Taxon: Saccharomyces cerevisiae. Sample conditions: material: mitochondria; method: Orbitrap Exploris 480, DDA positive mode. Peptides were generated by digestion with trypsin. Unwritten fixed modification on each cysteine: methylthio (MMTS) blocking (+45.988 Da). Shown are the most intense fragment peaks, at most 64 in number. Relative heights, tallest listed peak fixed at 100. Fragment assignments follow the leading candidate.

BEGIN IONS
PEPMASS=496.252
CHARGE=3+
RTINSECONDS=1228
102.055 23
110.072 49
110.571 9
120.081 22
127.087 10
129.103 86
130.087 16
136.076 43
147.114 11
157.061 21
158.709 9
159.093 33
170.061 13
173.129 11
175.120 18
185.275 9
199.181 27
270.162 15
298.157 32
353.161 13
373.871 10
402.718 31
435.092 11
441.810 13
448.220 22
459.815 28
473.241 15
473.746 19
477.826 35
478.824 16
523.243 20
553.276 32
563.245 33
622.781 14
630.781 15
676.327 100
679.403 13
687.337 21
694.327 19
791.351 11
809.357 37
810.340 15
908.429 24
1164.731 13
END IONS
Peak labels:
ion	m/z
immonium H	110.07
immonium F	120.08
y1	175.12
a2	199.18
int TNH	353.16
y9²⁺	523.24
y11²⁺	630.78
y6-H2O	676.33
y12²⁺	687.34
y6	694.33
y7-H2O	791.35
y7	809.36
y8	908.43
Candidate: IITNHVDSFGNNR (prob. 0.99)
Chemical formula: C63H99N21O21; Bonds covered: 7 of 12; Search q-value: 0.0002; Taxon: Saccharomyces cerevisiae; Precursor neutral mass: 1485.734 Da; Order not shown by the fragments: T3-N4, S8-N12